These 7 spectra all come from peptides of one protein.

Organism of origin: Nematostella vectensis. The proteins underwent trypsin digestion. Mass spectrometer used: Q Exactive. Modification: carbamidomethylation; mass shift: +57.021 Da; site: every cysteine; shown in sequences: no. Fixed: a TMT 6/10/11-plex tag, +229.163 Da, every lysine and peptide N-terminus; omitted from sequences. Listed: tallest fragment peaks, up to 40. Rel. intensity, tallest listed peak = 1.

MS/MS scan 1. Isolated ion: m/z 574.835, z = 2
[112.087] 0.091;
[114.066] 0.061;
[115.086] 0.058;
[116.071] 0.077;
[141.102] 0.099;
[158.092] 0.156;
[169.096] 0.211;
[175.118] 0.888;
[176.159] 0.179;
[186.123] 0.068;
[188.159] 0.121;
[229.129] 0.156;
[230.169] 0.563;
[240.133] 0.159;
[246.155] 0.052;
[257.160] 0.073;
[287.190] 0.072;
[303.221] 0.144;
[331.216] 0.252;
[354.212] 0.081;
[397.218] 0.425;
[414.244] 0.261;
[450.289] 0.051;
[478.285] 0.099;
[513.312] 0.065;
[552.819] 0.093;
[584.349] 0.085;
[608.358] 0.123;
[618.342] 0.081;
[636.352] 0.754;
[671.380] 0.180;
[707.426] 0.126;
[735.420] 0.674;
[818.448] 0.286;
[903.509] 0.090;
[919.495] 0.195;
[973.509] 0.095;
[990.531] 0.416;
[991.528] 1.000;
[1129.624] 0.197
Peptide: TFSAVPAAR
Certainty: secure, 99%
Fragment matches:
y(1) 175.118
y(2) 246.155
y(4) 414.244
y(5) 513.312
y(5)²⁺ 257.160
y(6) 584.349
y(7) 671.380
y(8) 818.448
b(1) 331.216
b(2) 478.285
b(4) 636.352
b(5) 735.420
b(7) 903.509
y(1)-NH3 158.092
y(2)-NH3 229.129
y(4)-NH3 397.218
b(4)-H2O 618.342
a(1) 303.221
a(2) 450.289
a(4) 608.358
a(5) 707.426
PA-CO internal 141.102
PA internal 169.096
PAA internal 240.133
imm(R-NH3) 112.087
intact tag 230.169

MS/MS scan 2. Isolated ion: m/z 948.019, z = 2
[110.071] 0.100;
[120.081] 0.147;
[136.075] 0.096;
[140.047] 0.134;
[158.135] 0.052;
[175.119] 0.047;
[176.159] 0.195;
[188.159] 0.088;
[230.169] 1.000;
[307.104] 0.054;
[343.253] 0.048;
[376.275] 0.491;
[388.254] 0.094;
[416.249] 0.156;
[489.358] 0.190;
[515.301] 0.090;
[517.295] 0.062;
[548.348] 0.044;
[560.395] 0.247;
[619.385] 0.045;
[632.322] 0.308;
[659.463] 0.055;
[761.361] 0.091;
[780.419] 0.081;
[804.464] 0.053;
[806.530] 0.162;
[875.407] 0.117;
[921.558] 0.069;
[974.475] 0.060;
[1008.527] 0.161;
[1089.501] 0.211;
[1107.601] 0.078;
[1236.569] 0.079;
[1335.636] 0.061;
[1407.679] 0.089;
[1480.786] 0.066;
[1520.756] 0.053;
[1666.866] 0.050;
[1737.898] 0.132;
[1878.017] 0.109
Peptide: WTDENVDFVALK
Certainty: secure, 99%
Fragment matches:
y(1) 376.275
y(2) 489.358
y(3) 560.395
y(4) 659.463
y(5) 806.530
y(6) 921.558
b(1) 416.249
b(2) 517.295
b(3) 632.322
b(4) 761.361
b(5) 875.407
b(6) 974.475
b(7) 1089.501
b(8) 1236.569
b(9) 1335.636
a(1) 388.254
imm(F) 120.081
intact tag 230.169

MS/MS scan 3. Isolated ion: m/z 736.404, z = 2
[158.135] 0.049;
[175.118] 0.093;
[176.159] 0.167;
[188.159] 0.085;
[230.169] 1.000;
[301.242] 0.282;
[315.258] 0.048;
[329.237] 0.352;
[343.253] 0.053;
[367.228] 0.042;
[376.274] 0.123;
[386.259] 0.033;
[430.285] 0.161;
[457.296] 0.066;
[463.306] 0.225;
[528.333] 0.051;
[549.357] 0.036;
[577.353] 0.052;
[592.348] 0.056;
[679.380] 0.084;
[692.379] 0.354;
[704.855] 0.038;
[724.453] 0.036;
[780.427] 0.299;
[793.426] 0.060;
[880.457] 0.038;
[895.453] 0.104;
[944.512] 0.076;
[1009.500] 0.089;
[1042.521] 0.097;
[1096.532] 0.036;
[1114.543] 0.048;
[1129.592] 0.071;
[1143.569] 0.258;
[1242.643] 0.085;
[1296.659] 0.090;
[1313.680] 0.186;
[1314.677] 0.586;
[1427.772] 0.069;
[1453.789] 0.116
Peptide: VTFDTSESK
Certainty: secure, 99%
Fragment matches:
y(1) 376.274
y(2) 463.306
y(3) 592.348
y(4) 679.380
y(5) 780.427
y(6) 895.453
y(7) 1042.521
y(8) 1143.569
b(1) 329.237
b(2) 430.285
b(3) 577.353
b(4) 692.379
b(5) 793.426
b(6) 880.457
b(7) 1009.500
b(8) 1096.532
a(1) 301.242
a(3) 549.357
intact tag 230.169

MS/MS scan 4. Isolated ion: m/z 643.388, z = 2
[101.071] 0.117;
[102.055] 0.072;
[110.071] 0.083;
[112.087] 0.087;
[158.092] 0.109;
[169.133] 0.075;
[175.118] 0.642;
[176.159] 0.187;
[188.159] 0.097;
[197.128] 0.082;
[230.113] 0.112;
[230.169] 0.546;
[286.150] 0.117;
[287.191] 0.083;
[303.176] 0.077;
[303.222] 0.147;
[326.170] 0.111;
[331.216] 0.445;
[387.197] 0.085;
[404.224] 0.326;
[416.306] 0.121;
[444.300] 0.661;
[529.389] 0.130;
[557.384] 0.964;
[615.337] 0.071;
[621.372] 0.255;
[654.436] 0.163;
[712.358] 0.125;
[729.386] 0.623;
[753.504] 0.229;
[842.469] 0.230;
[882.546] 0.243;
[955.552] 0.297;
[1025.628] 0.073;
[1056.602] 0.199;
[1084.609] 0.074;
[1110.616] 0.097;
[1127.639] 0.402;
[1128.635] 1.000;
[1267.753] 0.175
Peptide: TLLPVETQR
Certainty: secure, 99%
Fragment matches:
y(1) 175.118
y(2) 303.176
y(3) 404.224
y(6) 729.386
y(7) 842.469
y(8) 955.552
b(1) 331.216
b(2) 444.300
b(3) 557.384
b(4) 654.436
b(5) 753.504
b(6) 882.546
y(1)-NH3 158.092
y(2)-NH3 286.150
y(3)-NH3 387.197
y(6)-NH3 712.358
a(1) 303.222
a(2) 416.306
a(3) 529.389
PV-CO internal 169.133
PV internal 197.128
TQ internal 230.113
PVE internal 326.170
imm(Q) 101.071
imm(E) 102.055
imm(R-NH3) 112.087
intact tag 230.169

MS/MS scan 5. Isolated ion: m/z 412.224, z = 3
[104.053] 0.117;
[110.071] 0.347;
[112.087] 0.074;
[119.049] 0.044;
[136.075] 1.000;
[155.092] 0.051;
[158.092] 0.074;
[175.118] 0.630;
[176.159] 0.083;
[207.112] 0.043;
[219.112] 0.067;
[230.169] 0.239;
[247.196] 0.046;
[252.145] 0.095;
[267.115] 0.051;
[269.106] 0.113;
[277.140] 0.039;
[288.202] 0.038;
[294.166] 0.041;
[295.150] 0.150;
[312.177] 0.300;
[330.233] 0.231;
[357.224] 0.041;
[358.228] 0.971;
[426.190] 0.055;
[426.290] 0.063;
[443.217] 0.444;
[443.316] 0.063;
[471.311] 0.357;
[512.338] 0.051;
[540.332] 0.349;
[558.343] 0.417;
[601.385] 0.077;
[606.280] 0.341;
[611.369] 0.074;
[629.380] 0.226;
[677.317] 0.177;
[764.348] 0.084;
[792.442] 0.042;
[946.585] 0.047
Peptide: QLSAYMHR
Certainty: secure, 99%
Fragment matches:
y(1) 175.118
y(2) 312.177
y(3) 443.217
y(4) 606.280
y(5) 677.317
y(6) 764.348
b(1) 358.228
b(2) 471.311
b(3) 558.343
b(4) 629.380
b(5) 792.442
y(1)-NH3 158.092
y(2)-H2O 294.166
y(2)-NH3 295.150
y(3)-NH3 426.190
b(3)-H2O 540.332
b(4)-H2O 611.369
a(1) 330.233
a(2) 443.316
a(4) 601.385
MH internal 269.106
imm(M) 104.053
imm(H) 110.071
imm(R-NH3) 112.087
imm(Y) 136.075
intact tag 230.169

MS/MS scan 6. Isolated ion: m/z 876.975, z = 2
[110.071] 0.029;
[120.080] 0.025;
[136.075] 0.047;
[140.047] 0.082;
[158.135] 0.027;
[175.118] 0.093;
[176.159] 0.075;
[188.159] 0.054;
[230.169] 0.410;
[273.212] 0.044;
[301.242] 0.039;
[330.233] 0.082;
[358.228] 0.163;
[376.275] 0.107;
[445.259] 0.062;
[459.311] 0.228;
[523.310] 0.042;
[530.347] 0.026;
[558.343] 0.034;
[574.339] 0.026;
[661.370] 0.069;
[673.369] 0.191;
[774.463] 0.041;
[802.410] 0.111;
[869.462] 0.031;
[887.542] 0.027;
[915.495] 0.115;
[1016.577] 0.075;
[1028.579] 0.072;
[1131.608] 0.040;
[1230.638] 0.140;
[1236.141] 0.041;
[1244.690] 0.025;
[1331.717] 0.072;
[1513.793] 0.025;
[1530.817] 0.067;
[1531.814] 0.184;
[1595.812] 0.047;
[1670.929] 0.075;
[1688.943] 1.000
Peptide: QSLDELLSDM[Oxidation]K
Certainty: secure, 99%
Fragment matches:
y(1) 376.275
y(2) 523.310
b(1) 358.228
b(2) 445.259
b(3) 558.343
b(4) 673.369
b(5) 802.410
b(6) 915.495
b(7) 1028.579
b(9) 1230.638
y(2)-CH4SO 459.311
y(3)-CH4SO 574.339
y(4)-CH4SO 661.370
y(6)-CH4SO 887.542
y(7)-CH4SO 1016.577
y(8)-CH4SO 1131.608
y(9)-CH4SO 1244.690
y(10)-CH4SO 1331.717
a(1) 330.233
a(3) 530.347
intact tag 230.169

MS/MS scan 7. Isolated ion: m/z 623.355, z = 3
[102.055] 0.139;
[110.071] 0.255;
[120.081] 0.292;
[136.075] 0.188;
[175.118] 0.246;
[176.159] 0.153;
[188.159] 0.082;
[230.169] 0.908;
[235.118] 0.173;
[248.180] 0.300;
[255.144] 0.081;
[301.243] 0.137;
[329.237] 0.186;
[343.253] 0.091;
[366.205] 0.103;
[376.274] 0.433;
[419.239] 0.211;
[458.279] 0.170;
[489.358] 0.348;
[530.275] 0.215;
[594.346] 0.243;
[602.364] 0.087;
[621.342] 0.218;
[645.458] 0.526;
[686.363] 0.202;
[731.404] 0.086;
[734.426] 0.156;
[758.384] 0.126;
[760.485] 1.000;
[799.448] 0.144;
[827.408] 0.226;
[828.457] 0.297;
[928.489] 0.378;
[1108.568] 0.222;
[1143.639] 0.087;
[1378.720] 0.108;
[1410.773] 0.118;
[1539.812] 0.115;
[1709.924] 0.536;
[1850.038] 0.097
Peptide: VEYLSTADDRLK
Certainty: secure, 99%
Fragment matches:
y(1) 376.274
y(2) 489.358
y(3) 645.458
y(4) 760.485
y(10) 1410.773
y(11) 1539.812
b(1) 329.237
b(2) 458.279
b(3) 621.342
b(4) 734.426
b(8) 1108.568
a(1) 301.243
imm(E) 102.055
imm(Y) 136.075
intact tag 230.169

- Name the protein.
  Dynein heavy chain, cytoplasmic (NEMVEDRAFT_v1g241316, A7RXA1).